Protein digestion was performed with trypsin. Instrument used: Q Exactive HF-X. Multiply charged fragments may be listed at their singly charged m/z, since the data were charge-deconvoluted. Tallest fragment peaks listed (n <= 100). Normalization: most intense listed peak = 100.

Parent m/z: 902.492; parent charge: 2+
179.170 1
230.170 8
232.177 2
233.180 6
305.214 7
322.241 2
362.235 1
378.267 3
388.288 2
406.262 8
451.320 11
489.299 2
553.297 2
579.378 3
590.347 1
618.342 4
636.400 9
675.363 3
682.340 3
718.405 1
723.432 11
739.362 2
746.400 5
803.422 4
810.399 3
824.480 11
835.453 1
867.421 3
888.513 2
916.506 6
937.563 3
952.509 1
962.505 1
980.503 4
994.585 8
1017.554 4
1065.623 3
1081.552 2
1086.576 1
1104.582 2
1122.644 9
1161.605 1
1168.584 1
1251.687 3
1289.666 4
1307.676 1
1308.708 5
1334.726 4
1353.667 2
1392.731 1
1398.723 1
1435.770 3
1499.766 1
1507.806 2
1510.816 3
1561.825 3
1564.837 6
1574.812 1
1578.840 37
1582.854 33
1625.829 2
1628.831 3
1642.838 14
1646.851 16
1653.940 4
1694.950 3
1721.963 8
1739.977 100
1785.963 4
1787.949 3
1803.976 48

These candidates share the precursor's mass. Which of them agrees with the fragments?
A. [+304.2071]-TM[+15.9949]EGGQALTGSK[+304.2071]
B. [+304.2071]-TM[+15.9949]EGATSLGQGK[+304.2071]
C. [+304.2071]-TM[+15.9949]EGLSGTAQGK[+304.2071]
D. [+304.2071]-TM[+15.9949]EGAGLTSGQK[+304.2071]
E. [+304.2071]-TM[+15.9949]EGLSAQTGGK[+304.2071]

D

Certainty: 99%
Assignments:
  305.214 cleaved tag
  378.267 a_1
  406.262 b_1
  451.320 y_1
  489.299 b_2-CH4SO
  553.297 b_2
  579.378 y_2
  618.342 b_3-CH4SO
  636.400 y_3
  675.363 b_4-CH4SO
  682.340 b_3
  723.432 y_4
  739.362 b_4
  746.400 b_5-CH4SO
  803.422 b_6-CH4SO
  810.399 b_5
  824.480 y_5
  867.421 b_6
  916.506 b_7-CH4SO
  937.563 y_6
  952.509 a_7
  980.503 b_7
  994.585 y_7
  1017.554 b_8-CH4SO
  1065.623 y_8
  1081.552 b_8
  1104.582 b_9-CH4SO
  1122.644 y_9
  1161.605 b_10-CH4SO
  1168.584 b_9
  1251.687 y_10
  1289.666 b_11-CH4SO
  1334.726 y_11-CH4SO
  1353.667 b_11
  1398.723 y_11
  1803.976 prec